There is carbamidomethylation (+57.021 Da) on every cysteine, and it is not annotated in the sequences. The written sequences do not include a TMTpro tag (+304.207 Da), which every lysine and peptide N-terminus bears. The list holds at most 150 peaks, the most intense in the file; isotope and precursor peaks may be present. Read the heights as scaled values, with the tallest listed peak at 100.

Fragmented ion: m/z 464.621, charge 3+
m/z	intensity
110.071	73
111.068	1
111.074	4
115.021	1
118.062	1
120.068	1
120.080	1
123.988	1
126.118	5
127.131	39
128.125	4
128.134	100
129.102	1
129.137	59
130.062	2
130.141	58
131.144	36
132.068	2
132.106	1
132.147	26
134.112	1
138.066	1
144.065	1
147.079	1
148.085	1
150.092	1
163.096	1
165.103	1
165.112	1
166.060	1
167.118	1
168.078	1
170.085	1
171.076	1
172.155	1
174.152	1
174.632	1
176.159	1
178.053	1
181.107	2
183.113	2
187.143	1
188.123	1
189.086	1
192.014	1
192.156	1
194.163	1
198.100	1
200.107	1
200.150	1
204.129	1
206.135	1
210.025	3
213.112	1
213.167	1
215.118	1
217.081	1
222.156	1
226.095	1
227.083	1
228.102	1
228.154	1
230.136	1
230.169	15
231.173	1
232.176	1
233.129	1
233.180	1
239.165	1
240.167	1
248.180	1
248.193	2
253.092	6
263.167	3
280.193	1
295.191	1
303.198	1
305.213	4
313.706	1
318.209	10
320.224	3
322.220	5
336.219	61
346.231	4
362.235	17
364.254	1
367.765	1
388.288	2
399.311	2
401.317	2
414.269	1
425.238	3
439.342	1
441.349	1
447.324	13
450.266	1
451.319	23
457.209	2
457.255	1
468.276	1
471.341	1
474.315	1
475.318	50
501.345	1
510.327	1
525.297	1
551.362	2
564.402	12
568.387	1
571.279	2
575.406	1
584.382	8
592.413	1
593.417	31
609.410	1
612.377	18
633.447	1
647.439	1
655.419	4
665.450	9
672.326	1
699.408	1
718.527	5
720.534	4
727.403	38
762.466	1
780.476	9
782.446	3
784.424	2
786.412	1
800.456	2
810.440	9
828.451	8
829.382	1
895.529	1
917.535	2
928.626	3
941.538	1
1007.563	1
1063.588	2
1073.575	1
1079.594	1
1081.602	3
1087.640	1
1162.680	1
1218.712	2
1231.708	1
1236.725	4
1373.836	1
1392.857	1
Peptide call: GLHDTLK
Assignment confidence: confident, 99%
Calculated monoisotopic mass: 1390.8429 Da
Cleavages seen: 6 of 6
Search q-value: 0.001
Precursor neutral mass: 1390.841 Da
Fragment assignments: 451.32 [y(1)], 564.40 [y(2)], 665.45 [y(3)], 780.48 [y(4)], 917.54 [y(5)], 362.24 [b(1)], 475.32 [b(2)], 612.38 [b(3)], 727.40 [b(4)], 828.45 [b(5)], 941.54 [b(6)], 647.44 [y(3)-18], 762.47 [y(4)-18], 450.27 [y(5)-18^2], 810.44 [b(5)-18], 447.32 [a(2)], 584.38 [a(3)], 699.41 [a(4)], 800.46 [a(5)], 189.09 [DT-28 internal], 217.08 [DT internal], 253.09 [HD internal], 110.07 [immonium H], 305.21 [cleaved tag], 126.12 [reporter ion], 127.13 [reporter ion], 128.13 [reporter ion], 128.13 [reporter ion], 129.14 [reporter ion], 130.14 [reporter ion], 131.14 [reporter ion], 132.15 [reporter ion], 111.07 [immonium H iso1]

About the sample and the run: Proteolytic enzyme: trypsin. The mass spectrometer was Orbitrap Exploris 480. Peaks come from MaxQuant's processed lists, in which most multiply charged fragments are given as 1+.